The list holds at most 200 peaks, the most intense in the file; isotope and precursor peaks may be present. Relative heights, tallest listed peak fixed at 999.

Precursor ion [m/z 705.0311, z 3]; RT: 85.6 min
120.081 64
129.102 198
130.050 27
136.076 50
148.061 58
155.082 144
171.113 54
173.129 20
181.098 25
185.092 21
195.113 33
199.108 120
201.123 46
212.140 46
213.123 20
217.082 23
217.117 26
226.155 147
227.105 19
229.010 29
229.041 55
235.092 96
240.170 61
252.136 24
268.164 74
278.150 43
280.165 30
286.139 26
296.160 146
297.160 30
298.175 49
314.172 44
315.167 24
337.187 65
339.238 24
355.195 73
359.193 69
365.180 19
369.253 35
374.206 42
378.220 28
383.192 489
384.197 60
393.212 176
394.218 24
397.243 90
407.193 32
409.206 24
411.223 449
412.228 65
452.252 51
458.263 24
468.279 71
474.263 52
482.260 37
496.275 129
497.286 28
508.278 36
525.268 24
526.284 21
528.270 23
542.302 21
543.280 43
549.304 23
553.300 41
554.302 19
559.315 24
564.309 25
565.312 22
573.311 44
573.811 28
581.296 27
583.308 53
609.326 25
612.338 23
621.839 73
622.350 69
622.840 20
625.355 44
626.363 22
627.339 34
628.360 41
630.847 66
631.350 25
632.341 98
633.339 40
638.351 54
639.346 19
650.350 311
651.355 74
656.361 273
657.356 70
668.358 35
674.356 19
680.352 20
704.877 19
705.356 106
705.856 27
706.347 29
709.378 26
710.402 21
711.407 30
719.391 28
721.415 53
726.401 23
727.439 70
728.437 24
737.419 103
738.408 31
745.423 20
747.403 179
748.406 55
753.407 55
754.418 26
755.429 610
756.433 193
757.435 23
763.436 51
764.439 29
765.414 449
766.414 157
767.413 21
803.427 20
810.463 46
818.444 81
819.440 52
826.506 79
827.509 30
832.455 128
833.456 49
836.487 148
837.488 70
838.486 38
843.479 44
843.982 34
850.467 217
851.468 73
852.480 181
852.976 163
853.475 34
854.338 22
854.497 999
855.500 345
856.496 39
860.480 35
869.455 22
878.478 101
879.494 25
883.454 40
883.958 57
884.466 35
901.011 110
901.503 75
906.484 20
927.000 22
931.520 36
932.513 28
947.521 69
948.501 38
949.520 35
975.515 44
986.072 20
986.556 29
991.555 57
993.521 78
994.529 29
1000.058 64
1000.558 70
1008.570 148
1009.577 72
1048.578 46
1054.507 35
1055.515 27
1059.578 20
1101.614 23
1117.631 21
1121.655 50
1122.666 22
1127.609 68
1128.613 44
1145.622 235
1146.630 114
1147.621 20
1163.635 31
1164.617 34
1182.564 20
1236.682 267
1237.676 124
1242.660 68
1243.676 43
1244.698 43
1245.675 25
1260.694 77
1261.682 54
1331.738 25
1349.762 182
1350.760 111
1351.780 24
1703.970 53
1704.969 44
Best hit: KAVENYLIQMARYGQLSE
ID confidence: 90%
Molecular formula: C93H149N25O29S
Monoisotopic mass: 2112.0674 Da
Intensity explained: 9%
Bond coverage: 8 of 17
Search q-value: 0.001
Source protein: Programmed cell death protein 5 (PDCD5, O14737)
Protein positions: 68-85
Protein's organism: Homo sapiens
Measured neutral mass: 2112.071 Da
Fragment ions: 130.050: y1-H2O, 136.076: immonium Y, 148.061: y1, 217.082: y2-H2O, 235.092: y2, 411.223: b4-NH3, 412.228: b4-NH3 isotope, 525.268: b5-NH3, 542.302: b5, 709.378: b12++, 818.444: b7, 819.440: b7 isotope, 883.454: b15++, 883.958: b15++ isotope, 884.466: b15++ 2nd isotope, 931.520: b8, 1054.507: y9, 1055.515: y9 isotope, 1059.578: b9, 1182.564: y10

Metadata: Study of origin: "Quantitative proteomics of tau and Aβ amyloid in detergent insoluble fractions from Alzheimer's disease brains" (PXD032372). The analysed material came from Homo sapiens. Sample conditions: material: frontal cortex; clinical group: Alzheimer's disease. The proteins underwent Lys-N digestion. Which instrument and fragmentation? Orbitrap Eclipse and HCD.